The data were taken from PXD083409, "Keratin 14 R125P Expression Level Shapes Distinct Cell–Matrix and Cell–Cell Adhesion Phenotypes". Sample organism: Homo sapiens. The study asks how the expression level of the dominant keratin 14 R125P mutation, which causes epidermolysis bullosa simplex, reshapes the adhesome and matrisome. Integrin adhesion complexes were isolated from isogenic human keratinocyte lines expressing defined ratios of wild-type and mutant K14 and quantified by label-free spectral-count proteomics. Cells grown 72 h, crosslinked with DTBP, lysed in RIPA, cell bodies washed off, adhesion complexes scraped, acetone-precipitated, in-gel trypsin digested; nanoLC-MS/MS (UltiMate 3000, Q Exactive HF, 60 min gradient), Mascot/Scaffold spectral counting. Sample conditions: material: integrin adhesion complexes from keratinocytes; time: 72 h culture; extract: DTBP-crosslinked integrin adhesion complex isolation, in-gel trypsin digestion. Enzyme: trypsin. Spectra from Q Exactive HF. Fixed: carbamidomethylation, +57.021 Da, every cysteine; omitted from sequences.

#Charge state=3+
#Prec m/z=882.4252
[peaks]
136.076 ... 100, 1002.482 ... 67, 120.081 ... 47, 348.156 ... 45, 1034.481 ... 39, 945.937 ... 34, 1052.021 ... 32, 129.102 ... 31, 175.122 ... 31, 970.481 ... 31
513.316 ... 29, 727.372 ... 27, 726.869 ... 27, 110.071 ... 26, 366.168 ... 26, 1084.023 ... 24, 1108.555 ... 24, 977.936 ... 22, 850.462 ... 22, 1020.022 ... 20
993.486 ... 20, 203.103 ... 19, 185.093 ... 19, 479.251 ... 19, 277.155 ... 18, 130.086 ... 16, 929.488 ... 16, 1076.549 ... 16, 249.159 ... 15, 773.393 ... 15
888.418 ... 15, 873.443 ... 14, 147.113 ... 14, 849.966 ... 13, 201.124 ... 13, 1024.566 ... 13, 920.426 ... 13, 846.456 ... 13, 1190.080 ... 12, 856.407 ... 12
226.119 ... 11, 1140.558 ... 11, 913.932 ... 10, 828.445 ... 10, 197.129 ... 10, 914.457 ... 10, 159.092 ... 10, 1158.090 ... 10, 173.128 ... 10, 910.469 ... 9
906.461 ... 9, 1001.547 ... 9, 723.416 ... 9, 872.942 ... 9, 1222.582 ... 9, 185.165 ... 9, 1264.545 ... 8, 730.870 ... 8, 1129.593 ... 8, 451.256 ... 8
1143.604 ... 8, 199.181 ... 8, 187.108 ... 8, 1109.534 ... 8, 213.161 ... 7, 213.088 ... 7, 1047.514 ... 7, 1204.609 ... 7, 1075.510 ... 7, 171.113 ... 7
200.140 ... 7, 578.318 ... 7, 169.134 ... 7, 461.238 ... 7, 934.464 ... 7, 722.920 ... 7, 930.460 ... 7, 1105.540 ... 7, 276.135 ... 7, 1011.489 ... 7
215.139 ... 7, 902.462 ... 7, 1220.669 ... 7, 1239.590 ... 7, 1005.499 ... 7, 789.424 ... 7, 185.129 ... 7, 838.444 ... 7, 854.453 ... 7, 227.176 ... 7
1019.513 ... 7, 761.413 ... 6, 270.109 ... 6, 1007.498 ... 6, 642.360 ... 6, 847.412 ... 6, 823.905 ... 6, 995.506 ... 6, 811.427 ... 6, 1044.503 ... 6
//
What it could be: {"TTYLVLDEADRM(ox)LDM(ox)GFEPQIR": 0.99}
Chemical formula: C114H181N29O39S2
Calculated mass: 2644.2513 Da
Precursor error: +0.9 ppm
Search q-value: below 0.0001
Protein: Probable ATP-dependent RNA helicase DDX5 (DDX5, P17844)
Organism: Homo sapiens
Order taken from the database: E8-D14, P19-I21
Fragment annotation: 175.122 y1 +R, 513.316 y4 +PQI, 642.360 y5 +E, 789.424 y6 +F, 846.456 y7 +G, 993.486 y8 +M(ox), 920.426 y15^2, 977.936 y16^2 +D, 1034.481 y17^2 +L, 1084.023 y18^2 +V, 1140.558 y19^2 +L, 203.103 b2 +TT, 366.168 b3 +Y, 479.251 b4 +L, 578.318 b5 +V, 828.445 y7-18, 929.488 y8-64, 945.937 y16-64^2, 1002.482 y17-64^2, 1052.021 y18-64^2, 1075.510 y18-17^2, 1108.555 y19-64^2, 185.093 b2-18, 348.156 b3-18, 461.238 b4-18, 451.256 a4, 120.081 imm F, 136.076 imm Y